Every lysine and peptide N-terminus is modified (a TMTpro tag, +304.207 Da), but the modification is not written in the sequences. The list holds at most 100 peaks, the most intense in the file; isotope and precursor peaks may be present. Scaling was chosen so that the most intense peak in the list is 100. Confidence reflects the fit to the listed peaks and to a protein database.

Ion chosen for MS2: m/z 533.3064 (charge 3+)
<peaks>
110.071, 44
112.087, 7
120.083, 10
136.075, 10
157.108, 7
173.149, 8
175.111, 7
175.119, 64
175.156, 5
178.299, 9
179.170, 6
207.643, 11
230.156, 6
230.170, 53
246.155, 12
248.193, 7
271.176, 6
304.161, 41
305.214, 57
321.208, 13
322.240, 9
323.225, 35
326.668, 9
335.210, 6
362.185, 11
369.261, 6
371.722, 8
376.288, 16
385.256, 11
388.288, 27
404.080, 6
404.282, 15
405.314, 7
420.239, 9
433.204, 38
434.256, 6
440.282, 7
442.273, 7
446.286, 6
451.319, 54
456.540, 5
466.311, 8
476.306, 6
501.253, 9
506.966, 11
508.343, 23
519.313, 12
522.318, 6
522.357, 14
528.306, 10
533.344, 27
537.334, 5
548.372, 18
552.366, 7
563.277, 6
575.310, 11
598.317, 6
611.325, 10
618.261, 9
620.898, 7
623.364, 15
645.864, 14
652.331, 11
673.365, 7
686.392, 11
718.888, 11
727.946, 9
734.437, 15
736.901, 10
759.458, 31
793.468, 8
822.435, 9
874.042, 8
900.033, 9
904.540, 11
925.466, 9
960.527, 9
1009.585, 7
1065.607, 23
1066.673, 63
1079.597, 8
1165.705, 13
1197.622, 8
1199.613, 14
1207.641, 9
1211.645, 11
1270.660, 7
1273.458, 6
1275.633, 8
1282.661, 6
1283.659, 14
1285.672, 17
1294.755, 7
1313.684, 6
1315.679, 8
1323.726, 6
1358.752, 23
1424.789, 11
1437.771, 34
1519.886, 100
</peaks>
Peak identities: [(175.119, "y1"), (304.161, "y2"), (433.204, "y3"), (1079.597, "y6"), (404.282, "b1"), (519.313, "b2"), (476.306, "b3²⁺"), (1165.705, "b5"), (1294.755, "b6"), (157.108, "y1-H2O"), (376.288, "a1"), (112.087, "immonium R-NH3"), (305.214, "intact tag")]
Peptide call: VDKVDEER (fairly confident, 90%)
Mods: only the fixed ones
Molecular formula: C56[13C]14H118N14[15N]4O23
Precursor mass error: +0.3 ppm
Backbone bonds with an ion: 6 of 7
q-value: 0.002
Source protein: Troponin I, cardiac muscle (Tnni3, P48787)
Protein positions: 105-112

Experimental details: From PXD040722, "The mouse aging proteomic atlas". Organism: Mus musculus. Experimental condition: strain: C57BL/6J; genotype: wild type; mixed in run: ages 6, 15, 24 and 30 months. The digesting enzyme was trypsin. Acquired on Orbitrap Fusion Lumos.